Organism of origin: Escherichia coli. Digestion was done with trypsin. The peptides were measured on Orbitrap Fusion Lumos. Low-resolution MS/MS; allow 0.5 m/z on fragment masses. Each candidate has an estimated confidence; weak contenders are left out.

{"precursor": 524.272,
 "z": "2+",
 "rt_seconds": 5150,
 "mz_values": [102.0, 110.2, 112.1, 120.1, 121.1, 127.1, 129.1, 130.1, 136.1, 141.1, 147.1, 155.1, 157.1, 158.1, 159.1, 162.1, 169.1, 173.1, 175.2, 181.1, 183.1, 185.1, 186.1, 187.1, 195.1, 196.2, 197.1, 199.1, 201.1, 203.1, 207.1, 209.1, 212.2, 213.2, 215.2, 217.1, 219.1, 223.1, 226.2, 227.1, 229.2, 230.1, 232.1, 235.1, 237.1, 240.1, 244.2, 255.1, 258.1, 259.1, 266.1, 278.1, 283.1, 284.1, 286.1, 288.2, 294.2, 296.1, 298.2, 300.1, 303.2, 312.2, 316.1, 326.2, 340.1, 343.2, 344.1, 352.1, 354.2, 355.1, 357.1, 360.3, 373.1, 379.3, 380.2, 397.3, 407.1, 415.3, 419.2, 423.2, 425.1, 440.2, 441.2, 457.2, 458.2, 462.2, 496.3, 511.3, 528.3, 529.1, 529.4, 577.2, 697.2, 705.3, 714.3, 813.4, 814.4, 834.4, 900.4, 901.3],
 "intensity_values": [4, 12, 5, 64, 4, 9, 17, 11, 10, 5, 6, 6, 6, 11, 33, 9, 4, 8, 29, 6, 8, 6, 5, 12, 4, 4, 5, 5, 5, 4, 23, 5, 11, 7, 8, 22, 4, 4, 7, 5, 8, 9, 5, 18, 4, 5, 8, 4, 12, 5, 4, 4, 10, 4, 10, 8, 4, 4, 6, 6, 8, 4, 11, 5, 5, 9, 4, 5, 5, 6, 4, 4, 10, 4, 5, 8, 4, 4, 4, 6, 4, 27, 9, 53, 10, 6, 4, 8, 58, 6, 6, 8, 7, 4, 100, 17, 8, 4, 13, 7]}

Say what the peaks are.
175.2,y1 +R
360.3,y3 +NA
457.2,y4 +P
528.3,y5 +A
714.3,y6 +W
813.4,y7 +V
900.4,y8 +S
235.1,b2 +FS
158.1,y1-NH3
343.2,y3-NH3
440.2,y4-NH3
511.3,y5-NH3
217.1,b2-H2O
316.1,b3-H2O
207.1,a2
229.2,y2-NH3 or y4++
159.1,Imm-W
441.2,y4-NH3 isotope
458.2,y4 isotope
814.4,y7 isotope
901.3,y8 isotope

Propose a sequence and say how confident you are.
{"FSVWAPNAR": 0.99}

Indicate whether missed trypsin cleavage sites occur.
No missed sites.

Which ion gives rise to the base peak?
The annotation at m/z 714.3 is y6, which stands for the last 6 residues (WAPNAR), charge 1+.

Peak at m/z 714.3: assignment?
The peak at m/z 714.3 comes from y6, that is, the last 6 residues (WAPNAR), charge 1+.

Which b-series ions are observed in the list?
b2.